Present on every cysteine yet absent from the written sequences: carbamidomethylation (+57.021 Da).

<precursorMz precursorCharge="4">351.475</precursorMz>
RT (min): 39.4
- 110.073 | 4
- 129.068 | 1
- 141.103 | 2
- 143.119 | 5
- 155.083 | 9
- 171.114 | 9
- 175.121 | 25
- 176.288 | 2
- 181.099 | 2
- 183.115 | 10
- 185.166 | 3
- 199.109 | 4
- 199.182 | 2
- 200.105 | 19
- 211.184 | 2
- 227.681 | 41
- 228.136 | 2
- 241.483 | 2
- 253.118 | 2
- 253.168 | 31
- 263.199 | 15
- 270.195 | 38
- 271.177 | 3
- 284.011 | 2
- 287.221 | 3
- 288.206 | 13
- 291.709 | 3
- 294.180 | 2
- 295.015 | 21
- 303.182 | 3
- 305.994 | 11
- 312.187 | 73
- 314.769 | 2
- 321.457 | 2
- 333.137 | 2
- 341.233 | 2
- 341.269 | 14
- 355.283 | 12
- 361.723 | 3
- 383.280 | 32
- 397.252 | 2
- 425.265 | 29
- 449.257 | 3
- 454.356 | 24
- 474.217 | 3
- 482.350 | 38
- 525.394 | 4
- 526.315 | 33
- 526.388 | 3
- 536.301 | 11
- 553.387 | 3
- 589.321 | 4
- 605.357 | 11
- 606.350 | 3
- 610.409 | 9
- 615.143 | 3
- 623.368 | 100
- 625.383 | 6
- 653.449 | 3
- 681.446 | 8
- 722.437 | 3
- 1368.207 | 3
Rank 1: LRLVAGAVPTLHR
Match probability: 75%
Other possibilities: LRLVAGAVPTHLR, probability 25%
Peaks accounted for, taking the likeliest candidate:
- 110.073 | 4 [Imm-H]
- 129.068 | 1 [internal AG]
- 141.103 | 2 [?]
- 143.119 | 5 [internal VA-CO]
- 155.083 | 9 [?]
- 171.114 | 9 [internal VA]
- 175.121 | 25 [y1+]
- 176.288 | 2 [?]
- 181.099 | 2 [internal PT-H2O]
- 183.115 | 10 [?]
- 185.166 | 3 [?]
- 199.109 | 4 [internal PT]
- 199.182 | 2 [?]
- 200.105 | 19 [internal AGA]
- 211.184 | 2 [?]
- 227.681 | 41 [?]
- 228.136 | 2 [internal VAG]
- 241.483 | 2 [y6+++]
- 253.118 | 2 [?]
- 253.168 | 31 [b2-NH3+]
- 263.199 | 15 [?]
- 270.195 | 38 [b2+]
- 271.177 | 3 [?]
- 284.011 | 2 [?]
- 287.221 | 3 [?]
- 288.206 | 13 [?]
- 291.709 | 3 [?]
- 294.180 | 2 [?]
- 295.015 | 21 [?]
- 303.182 | 3 [y5-H2O++]
- 305.994 | 11 [?]
- 312.187 | 73 [y5++]
- 314.769 | 2 [?]
- 321.457 | 2 [?]
- 333.137 | 2 [?]
- 341.233 | 2 [?]
- 341.269 | 14 [?]
- 355.283 | 12 [a3+]
- 361.723 | 3 [y6++]
- 383.280 | 32 [b3+]
- 397.252 | 2 [?]
- 425.265 | 29 [y3+]
- 449.257 | 3 [internal PTLH]
- 454.356 | 24 [a4+]
- 474.217 | 3 [?]
- 482.350 | 38 [b4+]
- 525.394 | 4 [a5+]
- 526.315 | 33 [y4+]
- 526.388 | 3 [?]
- 536.301 | 11 [?]
- 553.387 | 3 [b5+]
- 589.321 | 4 [?]
- 605.357 | 11 [y5-H2O+]
- 606.350 | 3 [?]
- 610.409 | 9 [b6+]
- 615.143 | 3 [?]
- 623.368 | 100 [y5+]
- 625.383 | 6 [?]
- 653.449 | 3 [a7+]
- 681.446 | 8 [b7+]
- 722.437 | 3 [y6+]
- 1368.207 | 3 [?]

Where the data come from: The sample was taken from Homo sapiens. Proteins were digested with trypsin. Ions fragmented via HCD.